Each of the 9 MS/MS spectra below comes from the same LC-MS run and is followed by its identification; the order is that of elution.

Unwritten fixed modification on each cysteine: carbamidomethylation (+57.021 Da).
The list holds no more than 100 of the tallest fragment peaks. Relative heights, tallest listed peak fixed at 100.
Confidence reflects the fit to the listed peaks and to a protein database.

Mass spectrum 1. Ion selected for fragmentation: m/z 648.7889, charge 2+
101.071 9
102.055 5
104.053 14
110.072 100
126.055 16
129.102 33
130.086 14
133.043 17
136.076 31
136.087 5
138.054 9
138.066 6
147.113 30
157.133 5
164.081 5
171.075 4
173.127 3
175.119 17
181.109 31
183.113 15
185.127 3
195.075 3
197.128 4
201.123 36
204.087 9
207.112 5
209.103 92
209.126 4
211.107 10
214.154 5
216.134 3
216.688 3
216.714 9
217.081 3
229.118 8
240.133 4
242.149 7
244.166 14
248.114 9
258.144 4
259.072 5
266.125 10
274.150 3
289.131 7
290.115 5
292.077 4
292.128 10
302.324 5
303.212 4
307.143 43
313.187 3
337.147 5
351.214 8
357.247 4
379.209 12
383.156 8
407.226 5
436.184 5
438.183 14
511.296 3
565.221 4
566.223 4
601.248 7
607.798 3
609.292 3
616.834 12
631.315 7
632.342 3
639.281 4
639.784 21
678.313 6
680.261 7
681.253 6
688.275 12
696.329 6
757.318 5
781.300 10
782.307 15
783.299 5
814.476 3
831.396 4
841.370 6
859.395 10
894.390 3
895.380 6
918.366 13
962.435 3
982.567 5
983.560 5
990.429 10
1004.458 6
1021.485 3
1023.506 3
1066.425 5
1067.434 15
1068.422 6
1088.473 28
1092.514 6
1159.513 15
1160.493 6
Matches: {"HAGITESYMCK": "99%"}
Ion assignments: 102.055 is imm E, 104.053 is imm M, 110.072 is imm H, 129.102 is y1-H2O, 130.086 is y1-NH3, 133.043 is imm C(cam), 136.076 is imm Y, 147.113 is y1, 181.109 is a2, 209.103 is b2, 217.081 is ES internal, 242.149 is AGI internal, 248.114 is b3-H2O, 266.125 is b3, 289.131 is y2-H2O, 290.115 is y2-NH3, 292.077 is MC internal, 307.143 is y2, 351.214 is a4, 379.209 is b4, 438.183 is y3, 601.248 is y4, 609.292 is b6, 639.784 is precursor-H2O²⁺, 678.313 is b7-H2O, 688.275 is y5, 696.329 is b7, 831.396 is a8, 859.395 is b8, 918.366 is y7, 962.435 is a9, 990.429 is b9, 1088.473 is y9, 1159.513 is y10

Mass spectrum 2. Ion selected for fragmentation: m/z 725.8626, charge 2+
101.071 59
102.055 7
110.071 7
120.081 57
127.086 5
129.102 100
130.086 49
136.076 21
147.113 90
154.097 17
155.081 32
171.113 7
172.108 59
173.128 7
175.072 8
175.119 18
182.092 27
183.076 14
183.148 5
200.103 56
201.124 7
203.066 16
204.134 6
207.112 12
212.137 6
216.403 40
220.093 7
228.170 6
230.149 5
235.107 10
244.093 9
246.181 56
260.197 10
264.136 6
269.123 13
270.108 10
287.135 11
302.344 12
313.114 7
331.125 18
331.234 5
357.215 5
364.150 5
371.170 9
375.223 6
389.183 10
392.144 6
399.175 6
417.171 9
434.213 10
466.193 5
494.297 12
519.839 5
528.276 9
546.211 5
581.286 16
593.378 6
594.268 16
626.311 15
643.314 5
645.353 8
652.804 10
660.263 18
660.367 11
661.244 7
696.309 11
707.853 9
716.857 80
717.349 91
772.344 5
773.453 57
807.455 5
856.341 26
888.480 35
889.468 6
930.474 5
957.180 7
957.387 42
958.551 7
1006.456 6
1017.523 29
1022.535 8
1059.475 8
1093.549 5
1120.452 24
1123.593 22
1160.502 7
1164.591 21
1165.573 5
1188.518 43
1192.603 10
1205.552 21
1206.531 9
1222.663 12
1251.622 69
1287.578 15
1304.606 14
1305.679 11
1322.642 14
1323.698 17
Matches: {"QASFEDIREEVK": "99%"}
Ion assignments: 101.071 is a1, 102.055 is imm E, 120.081 is imm F, 129.102 is y1-H2O, 130.086 is y1-NH3, 147.113 is y1, 172.108 is a2, 182.092 is b2-H2O, 183.076 is b2-NH3, 200.103 is b2, 207.112 is SF-CO internal, 228.170 is y2-H2O, 235.107 is SF internal, 246.181 is y2, 269.123 is b3-H2O, 270.108 is b3-NH3, 287.135 is b3, 357.215 is y3-H2O, 364.150 is SFE internal, 375.223 is y3, 392.144 is FED internal, 417.171 is b4-NH3, 528.276 is IREE internal, 546.211 is b5-NH3, 594.268 is b10-H2O²⁺, 626.311 is y10²⁺, 652.804 is b11²⁺, 660.263 is b6-H2O, 660.367 is y5, 661.244 is b6-NH3, 716.857 is precursor-H2O²⁺, 717.349 is precursor-NH3²⁺, 773.453 is y6, 888.480 is y7, 1017.523 is y8, 1059.475 is b9-NH3, 1164.591 is y9, 1188.518 is b10-NH3, 1205.552 is b10, 1251.622 is y10, 1287.578 is b11-NH3, 1304.606 is b11, 1322.642 is y11
Probably co-isolated: SDQYTCDFCVR/2 at m/z 725.79, with 175.119 is y1, 203.066 is b2, 331.125 is b3, 581.286 is y4, 696.309 is y5, 856.341 is y6, 957.387 is y7, 1120.452 is y8

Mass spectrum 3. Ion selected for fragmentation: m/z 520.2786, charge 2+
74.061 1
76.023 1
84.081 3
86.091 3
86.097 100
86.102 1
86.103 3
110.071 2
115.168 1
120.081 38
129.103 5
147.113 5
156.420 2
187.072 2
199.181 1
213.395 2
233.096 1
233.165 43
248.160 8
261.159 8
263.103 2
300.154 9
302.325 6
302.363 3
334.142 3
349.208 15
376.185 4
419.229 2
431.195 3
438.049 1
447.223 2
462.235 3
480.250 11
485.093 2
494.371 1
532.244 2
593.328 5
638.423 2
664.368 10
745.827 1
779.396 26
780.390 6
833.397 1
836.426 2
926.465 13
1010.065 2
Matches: {"IFDAIMTTK": "99%"}
Ion assignments: 74.061 is imm T, 84.081 is imm K-NH3, 86.097 is imm L/I, 120.081 is imm F, 129.103 is y1-H2O, 147.113 is y1, 187.072 is DA internal, 233.096 is MT internal, 233.165 is a2, 248.160 is y2, 261.159 is b2, 263.103 is FD internal, 300.154 is DAI internal, 334.142 is FDA internal, 349.208 is y3, 376.185 is b3, 419.229 is a4, 431.195 is DAIM internal, 447.223 is b4, 462.235 is y4-H2O, 480.250 is y4, 593.328 is y5, 664.368 is y6, 779.396 is y7, 926.465 is y8

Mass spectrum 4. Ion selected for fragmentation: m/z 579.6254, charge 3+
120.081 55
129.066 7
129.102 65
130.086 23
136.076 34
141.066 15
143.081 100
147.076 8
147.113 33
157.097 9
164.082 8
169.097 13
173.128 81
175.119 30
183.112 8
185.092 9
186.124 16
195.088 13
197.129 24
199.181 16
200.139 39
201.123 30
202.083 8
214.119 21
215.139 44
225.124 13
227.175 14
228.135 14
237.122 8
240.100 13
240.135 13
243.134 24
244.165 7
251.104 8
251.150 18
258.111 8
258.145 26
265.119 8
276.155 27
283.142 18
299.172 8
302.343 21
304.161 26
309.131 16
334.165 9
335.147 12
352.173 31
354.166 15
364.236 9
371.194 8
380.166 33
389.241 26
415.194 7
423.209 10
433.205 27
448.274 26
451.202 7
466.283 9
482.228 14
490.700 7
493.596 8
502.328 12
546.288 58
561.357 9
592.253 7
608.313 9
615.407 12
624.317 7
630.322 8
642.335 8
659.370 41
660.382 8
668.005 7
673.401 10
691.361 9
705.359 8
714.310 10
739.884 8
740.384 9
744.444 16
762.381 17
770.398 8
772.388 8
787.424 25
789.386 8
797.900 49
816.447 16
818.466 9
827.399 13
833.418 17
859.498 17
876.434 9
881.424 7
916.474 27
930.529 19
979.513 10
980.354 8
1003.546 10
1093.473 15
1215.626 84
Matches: {"AAANGHPDCVELLLEK": "99%"}
Ion assignments: 129.102 is y1-H2O, 130.086 is y1-NH3, 143.081 is b2, 147.113 is y1, 186.124 is a3, 214.119 is b3, 258.145 is y2-H2O, 276.155 is y2, 309.131 is NGH internal, 380.166 is ANGH internal, 389.241 is y3, 502.328 is y4, 608.313 is y10²⁺, 615.407 is y5, 705.359 is y12²⁺, 714.310 is PDCVEL internal, 744.444 is y6, 762.381 is y13²⁺, 789.386 is y14-NH3²⁺, 797.900 is y14²⁺, 833.418 is y15²⁺, 1003.546 is y8, 1215.626 is y10
Probably co-isolated: ELEQLLEER/2 at m/z 579.80, with 175.119 is y1, 243.134 is b2, 304.161 is y2, 433.205 is y3, 546.288 is y4, 659.370 is y5, 916.474 is y7

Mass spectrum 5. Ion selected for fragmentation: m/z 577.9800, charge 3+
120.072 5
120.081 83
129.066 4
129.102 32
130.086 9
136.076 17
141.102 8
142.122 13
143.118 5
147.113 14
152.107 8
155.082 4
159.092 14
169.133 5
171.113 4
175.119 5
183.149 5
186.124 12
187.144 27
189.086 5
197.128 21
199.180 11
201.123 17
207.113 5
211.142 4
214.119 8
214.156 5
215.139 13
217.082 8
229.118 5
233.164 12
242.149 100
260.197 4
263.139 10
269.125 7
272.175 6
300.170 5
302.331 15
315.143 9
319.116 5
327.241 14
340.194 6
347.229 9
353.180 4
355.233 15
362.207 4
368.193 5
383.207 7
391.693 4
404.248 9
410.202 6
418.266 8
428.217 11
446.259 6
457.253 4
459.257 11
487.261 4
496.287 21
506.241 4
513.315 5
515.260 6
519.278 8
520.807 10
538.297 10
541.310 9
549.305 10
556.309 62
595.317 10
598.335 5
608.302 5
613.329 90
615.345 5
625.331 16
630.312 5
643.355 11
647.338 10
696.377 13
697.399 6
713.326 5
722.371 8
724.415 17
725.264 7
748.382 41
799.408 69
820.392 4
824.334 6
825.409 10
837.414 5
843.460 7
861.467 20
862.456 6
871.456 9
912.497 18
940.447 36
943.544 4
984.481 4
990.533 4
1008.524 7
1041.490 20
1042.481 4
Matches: {"DIKPGNVFLTQDGSIK": "99%"}
Ion assignments: 120.081 is imm F, 129.102 is y1-H2O, 130.086 is y1-NH3, 147.113 is y1, 201.123 is a2, 229.118 is b2, 260.197 is y2, 269.125 is PGN internal, 347.229 is y3, 362.207 is FLT internal, 368.193 is PGNV internal, 404.248 is y4, 515.260 is PGNVF internal, 519.278 is y5, 608.302 is b6-NH3, 625.331 is b6, 630.312 is y6-NH3, 647.338 is y6, 748.382 is y7, 843.460 is y8-H2O, 861.467 is y8, 871.456 is b8, 990.533 is y9-H2O, 1008.524 is y9
Probably co-isolated: GALLWGPPGTGK/2 at m/z 577.32, with 129.066 is b2, 242.149 is b3, 355.233 is b4, 459.257 is y5, 541.310 is b5, 556.309 is y6, 598.335 is b6, 613.329 is y7, 799.408 is y8, 912.497 is y9

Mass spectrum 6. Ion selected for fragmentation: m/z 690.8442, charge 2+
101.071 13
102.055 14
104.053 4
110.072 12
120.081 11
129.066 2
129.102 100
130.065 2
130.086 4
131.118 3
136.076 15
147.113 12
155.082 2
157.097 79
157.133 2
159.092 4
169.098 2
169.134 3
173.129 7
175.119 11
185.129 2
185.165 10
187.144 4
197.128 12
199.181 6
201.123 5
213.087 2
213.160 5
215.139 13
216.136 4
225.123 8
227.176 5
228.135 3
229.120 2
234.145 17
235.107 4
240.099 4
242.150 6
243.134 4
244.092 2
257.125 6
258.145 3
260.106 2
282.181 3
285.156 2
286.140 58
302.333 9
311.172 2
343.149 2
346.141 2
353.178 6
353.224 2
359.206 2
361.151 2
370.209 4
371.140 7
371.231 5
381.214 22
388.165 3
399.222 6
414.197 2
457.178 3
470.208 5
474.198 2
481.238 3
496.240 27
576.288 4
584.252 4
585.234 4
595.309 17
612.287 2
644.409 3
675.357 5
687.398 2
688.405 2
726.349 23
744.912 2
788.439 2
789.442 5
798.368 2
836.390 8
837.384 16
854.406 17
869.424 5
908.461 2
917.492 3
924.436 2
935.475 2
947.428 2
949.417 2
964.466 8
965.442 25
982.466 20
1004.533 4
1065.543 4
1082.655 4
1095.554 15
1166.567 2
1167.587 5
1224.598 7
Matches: {"GVEIQQMVDFSK": "99%"}
Ion assignments: 101.071 is imm Q, 102.055 is imm E, 104.053 is imm M, 120.081 is imm F, 129.102 is a2, 130.086 is y1-NH3, 147.113 is y1, 157.097 is b2, 201.123 is VE-CO internal, 215.139 is EI-CO internal, 216.136 is y2-H2O, 225.123 is EI-H2O internal, 229.120 is VE internal, 234.145 is y2, 235.107 is FS internal, 242.150 is IQ internal, 243.134 is EI internal, 257.125 is QQ internal, 258.145 is a3, 260.106 is QM internal, 286.140 is b3, 346.141 is MVD internal, 370.209 is IQQ internal, 371.231 is a4, 381.214 is y3, 388.165 is QQM internal, 399.222 is b4, 474.198 is QMVD internal, 496.240 is y4, 595.309 is y5, 726.349 is y6, 836.390 is y7-H2O, 837.384 is y7-NH3, 854.406 is y7, 965.442 is y8-NH3, 982.466 is y8, 1095.554 is y9, 1224.598 is y10

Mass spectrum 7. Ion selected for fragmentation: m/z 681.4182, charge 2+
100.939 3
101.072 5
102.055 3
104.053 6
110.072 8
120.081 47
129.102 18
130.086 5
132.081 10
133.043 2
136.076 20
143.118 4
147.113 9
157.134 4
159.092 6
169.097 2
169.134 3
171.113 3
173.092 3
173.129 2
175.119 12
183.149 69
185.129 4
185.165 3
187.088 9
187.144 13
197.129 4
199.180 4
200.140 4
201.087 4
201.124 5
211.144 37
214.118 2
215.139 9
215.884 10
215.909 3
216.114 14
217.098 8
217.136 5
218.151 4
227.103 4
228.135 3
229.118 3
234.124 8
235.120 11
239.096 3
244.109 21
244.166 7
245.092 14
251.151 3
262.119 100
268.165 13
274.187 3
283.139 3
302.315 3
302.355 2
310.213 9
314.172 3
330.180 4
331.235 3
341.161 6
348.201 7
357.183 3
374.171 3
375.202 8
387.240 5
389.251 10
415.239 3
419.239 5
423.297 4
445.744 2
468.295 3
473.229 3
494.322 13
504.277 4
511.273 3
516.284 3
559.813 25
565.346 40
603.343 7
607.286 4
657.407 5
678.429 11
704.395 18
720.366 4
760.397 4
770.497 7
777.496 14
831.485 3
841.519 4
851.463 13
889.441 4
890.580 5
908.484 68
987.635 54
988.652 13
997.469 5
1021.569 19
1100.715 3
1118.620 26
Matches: {"FNLPLVLPHIAK": "99%"}
Ion assignments: 110.072 is imm H, 120.081 is imm F, 129.102 is y1-H2O, 130.086 is y1-NH3, 147.113 is y1, 200.140 is y2-H2O, 201.124 is y2-NH3, 218.151 is y2, 234.124 is a2, 244.109 is b2-H2O, 245.092 is b2-NH3, 262.119 is b2, 310.213 is PLV internal, 331.235 is y3, 348.201 is LPH internal, 375.202 is b3, 389.251 is y7²⁺, 419.239 is PHIA internal, 423.297 is LPLV internal, 468.295 is y4, 494.322 is y9²⁺, 565.346 is y5, 657.407 is PLVLPH internal, 678.429 is y6, 777.496 is y7, 890.580 is y8, 987.635 is y9, 1100.715 is y10
Probably co-isolated: GWPLGFTVDTIR/2 at m/z 681.36, with 175.119 is y1, 341.161 is b3, 504.277 is y4, 603.343 is y5, 704.395 is y6, 851.463 is y7, 908.484 is y8, 1021.569 is y9, 1118.620 is y10

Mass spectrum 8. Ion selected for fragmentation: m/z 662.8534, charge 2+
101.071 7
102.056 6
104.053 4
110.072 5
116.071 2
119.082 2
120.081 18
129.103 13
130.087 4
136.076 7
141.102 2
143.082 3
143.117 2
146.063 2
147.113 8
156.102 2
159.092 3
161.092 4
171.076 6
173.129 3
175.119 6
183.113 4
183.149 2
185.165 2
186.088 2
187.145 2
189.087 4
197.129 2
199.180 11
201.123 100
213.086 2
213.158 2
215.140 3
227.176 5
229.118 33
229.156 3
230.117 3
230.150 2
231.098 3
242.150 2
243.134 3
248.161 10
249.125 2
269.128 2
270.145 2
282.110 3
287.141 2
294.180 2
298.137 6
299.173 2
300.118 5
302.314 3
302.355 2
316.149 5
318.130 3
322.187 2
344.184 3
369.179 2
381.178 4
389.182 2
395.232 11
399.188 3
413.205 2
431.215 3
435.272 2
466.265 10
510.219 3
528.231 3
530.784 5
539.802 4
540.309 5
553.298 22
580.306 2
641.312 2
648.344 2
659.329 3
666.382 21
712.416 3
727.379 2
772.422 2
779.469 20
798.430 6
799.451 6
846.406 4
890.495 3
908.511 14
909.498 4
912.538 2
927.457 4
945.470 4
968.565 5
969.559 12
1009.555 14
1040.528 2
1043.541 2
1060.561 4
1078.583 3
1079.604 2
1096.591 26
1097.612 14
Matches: {"DLSTELLSAFTK": "99%"}
Ion assignments: 102.056 is imm E, 120.081 is imm F, 129.103 is y1-H2O, 130.087 is y1-NH3, 147.113 is y1, 161.092 is ST-CO internal, 171.076 is ST-H2O internal, 189.087 is ST internal, 199.180 is LL-CO internal, 201.123 is a2, 213.086 is TE-H2O internal, 215.140 is EL-CO internal, 227.176 is LL internal, 229.118 is b2, 230.150 is y2-H2O, 231.098 is TE internal, 243.134 is EL internal, 248.161 is y2, 249.125 is FT internal, 298.137 is b3-H2O, 300.118 is STE-H2O internal, 316.149 is b3, 318.130 is STE internal, 344.184 is TEL internal, 395.232 is y3, 399.188 is b4-H2O, 431.215 is LSTE internal, 466.265 is y4, 528.231 is b5-H2O, 553.298 is y5, 641.312 is b6-H2O, 659.329 is b6, 666.382 is y6, 779.469 is y7, 890.495 is y8-H2O, 908.511 is y8, 1009.555 is y9, 1078.583 is y10-H2O, 1096.591 is y10

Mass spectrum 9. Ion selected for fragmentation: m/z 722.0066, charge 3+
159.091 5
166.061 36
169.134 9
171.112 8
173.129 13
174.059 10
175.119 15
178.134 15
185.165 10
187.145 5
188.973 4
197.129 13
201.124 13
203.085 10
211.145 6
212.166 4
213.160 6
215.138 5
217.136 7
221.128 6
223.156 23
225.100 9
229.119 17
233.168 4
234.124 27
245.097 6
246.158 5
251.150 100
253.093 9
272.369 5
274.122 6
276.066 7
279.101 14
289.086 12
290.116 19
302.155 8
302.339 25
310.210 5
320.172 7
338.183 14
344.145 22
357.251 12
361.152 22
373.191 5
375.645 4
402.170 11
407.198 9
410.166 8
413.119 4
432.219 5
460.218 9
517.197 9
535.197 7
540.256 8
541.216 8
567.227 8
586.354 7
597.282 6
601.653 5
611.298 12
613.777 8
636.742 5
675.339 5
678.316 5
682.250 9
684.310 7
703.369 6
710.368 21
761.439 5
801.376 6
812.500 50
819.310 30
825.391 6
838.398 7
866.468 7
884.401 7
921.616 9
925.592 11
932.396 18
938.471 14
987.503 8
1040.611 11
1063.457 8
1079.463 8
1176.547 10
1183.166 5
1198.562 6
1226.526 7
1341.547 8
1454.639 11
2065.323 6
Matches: {"LHSAMAVLDFFLHDCKME": "99%"}
Ion assignments: 223.156 is a2, 251.150 is b2, 274.122 is AMA internal, 279.101 is y2, 290.116 is SAM internal, 302.155 is MAV internal, 320.172 is b3-H2O, 338.183 is b3, 361.152 is SAMA internal, 373.191 is AMAV internal, 407.198 is y3, 410.166 is y6²⁺, 535.197 is DCKM internal, 540.256 is b5, 541.216 is HDCK internal, 567.227 is y4, 611.298 is b6, 613.777 is y9²⁺, 682.250 is y5, 684.310 is y17³⁺, 710.368 is b7, 819.310 is y6, 932.396 is y7, 938.471 is b9, 1079.463 is y8, 1226.526 is y9, 1341.547 is y10, 1454.639 is y11

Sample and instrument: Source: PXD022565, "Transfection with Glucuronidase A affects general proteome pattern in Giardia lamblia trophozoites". The sample is from Giardia duodenalis assemblage B. Sample conditions: strain: WBC6; material: trophozoites; genotype: wild type (untransfected); medium: modified TYI-S-33. Proteins were subjected to digestion with trypsin. Instrument: Q Exactive HF (fragmentation by HCD).